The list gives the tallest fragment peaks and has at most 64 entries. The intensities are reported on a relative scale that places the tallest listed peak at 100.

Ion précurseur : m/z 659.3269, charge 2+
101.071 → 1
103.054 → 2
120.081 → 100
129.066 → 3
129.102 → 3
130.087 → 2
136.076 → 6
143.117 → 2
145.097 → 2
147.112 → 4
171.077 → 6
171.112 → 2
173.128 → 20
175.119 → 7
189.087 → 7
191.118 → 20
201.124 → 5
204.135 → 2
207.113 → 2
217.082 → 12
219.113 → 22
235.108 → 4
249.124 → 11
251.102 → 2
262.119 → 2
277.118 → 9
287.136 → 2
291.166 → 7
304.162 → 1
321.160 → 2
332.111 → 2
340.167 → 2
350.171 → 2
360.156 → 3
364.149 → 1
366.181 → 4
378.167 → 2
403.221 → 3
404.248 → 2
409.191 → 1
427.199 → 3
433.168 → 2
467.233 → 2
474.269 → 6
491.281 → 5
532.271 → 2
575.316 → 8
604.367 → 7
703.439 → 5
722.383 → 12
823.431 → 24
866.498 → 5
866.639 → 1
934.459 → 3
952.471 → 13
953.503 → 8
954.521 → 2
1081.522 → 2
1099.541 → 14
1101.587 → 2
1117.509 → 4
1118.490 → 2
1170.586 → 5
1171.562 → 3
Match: FAFETFTAVER
Reliability: 0.99
Mods: none
Calculated mass: 1316.6401 Da
Precursor error: -0.6 ppm
Matched intensity: 63%
Bond coverage: 9 of 10
Precursor neutral mass: 1316.639 Da
Annotation: [(120.081, "imm(F)"), (823.431, "y7"), (219.113, "b2"), (191.118, "a2"), (1099.541, "y9"), (952.471, "y8"), (722.383, "y6"), (249.124, "internal-TF"), (277.118, "internal-FE"), (575.316, "y5"), (175.119, "y1"), (474.269, "y4"), (1170.586, "y10"), (366.181, "b3"), (360.156, "internal-FET-H2O"), (934.459, "y8-H2O"), (378.167, "internal-FET"), (350.171, "internal-TFT"), (1081.522, "y9-H2O"), (287.136, "y2-NH3"), (171.112, "internal-AV"), (143.117, "internal-AV-CO"), (304.162, "y2")]

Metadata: The digestion used trypsin. Spectra were recorded on Q Exactive HF using HCD fragmentation.